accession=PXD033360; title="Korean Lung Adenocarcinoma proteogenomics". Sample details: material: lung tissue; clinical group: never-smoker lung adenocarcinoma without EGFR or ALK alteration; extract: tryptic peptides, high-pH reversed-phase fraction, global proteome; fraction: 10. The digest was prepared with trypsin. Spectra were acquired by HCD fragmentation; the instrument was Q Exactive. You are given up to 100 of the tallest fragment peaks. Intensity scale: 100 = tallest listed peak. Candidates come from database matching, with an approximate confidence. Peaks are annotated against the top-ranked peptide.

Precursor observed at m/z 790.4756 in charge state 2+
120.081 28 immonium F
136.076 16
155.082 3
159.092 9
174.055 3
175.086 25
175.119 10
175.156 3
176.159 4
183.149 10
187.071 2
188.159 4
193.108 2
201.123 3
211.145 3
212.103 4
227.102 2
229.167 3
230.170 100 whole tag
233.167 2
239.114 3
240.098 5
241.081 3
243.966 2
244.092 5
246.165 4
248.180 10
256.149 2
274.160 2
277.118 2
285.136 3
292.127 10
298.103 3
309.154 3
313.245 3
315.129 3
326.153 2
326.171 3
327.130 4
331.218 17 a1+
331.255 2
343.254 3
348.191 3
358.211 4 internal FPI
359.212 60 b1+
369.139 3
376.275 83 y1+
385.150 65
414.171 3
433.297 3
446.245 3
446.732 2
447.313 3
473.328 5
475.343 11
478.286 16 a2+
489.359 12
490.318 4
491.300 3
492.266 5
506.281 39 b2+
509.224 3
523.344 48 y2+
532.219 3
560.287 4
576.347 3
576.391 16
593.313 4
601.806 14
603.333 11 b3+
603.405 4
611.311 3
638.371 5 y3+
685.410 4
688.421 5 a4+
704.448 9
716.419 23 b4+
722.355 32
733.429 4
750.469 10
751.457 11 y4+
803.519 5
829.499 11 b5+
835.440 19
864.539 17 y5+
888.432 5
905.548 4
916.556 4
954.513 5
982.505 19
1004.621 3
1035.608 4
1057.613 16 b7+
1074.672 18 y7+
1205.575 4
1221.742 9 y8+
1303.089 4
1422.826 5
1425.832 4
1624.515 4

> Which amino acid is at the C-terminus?
Lysine (K)

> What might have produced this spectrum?
[+229.1629]-Q[+0.9840]FPILLDFK[+229.1629]
Confidence: confident, 99%

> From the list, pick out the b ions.
b1, b2, b3, b4, b5 and b7.

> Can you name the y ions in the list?
y1, y2, y3, y4, y5, y7 and y8.